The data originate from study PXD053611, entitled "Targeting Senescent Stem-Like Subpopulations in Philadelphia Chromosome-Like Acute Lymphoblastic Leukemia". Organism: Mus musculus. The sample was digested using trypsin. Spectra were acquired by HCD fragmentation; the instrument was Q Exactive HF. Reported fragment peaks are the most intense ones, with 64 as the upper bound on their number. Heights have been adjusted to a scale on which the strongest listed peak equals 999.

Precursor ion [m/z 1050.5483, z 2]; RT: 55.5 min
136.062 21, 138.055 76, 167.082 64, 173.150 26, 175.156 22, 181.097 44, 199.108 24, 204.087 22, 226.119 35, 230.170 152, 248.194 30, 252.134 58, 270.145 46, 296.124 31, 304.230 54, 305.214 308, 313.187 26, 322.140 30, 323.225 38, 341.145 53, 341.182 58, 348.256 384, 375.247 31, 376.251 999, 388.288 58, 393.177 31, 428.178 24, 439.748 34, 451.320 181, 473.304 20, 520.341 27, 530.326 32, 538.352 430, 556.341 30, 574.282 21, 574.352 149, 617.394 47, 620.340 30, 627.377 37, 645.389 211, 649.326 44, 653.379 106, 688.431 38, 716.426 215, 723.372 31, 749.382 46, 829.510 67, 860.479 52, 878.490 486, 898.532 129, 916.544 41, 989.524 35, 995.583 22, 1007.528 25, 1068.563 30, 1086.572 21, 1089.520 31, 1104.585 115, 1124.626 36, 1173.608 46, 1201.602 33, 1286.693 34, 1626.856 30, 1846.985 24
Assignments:
| m/z | ion |
|---|---|
| 181.097 | int PT-18 |
| 199.108 | int PT |
| 226.119 | int PQ |
| 252.134 | int PTA-18 |
| 270.145 | int PTA |
| 305.214 | cleaved tag |
| 341.145 | int PQD |
| 341.182 | int PTAA |
| 348.256 | a1 |
| 376.251 | b1 |
| 428.178 | int PQDS |
| 451.320 | y1 |
| 473.304 | b2 |
| 520.341 | y2-18 |
| 538.352 | y2 |
| 556.341 | b3-18 |
| 574.352 | b3 |
| 617.394 | a4 |
| 627.377 | b4-18 |
| 645.389 | b4 |
| 653.379 | y3 |
| 688.431 | a5 |
| 716.426 | b5 |
| 829.510 | b6 |
| 860.479 | y5-18 |
| 878.490 | y5 |
| 898.532 | b7-98 |
| 989.524 | y6-18 |
| 995.583 | b8-98 |
| 1007.528 | y6 |
| 1086.572 | y7-18 |
| 1104.585 | y7 |
| 1124.626 | b9-98 |
| 1173.608 | y8-98 |
| 1286.693 | y9-98 |
| 1626.856 | y13-98 |
What it could be:
1. [TMTpro]-APTAALS[Phospho]PEPQDSK[TMTpro] 99%
Formula: C76[13C]14H149N18[15N]4O32P; Precursor mass error: +1.1 ppm; Intensity explained: 81%; Cleavages seen: 12 of 13; Observed mass: 2099.082 Da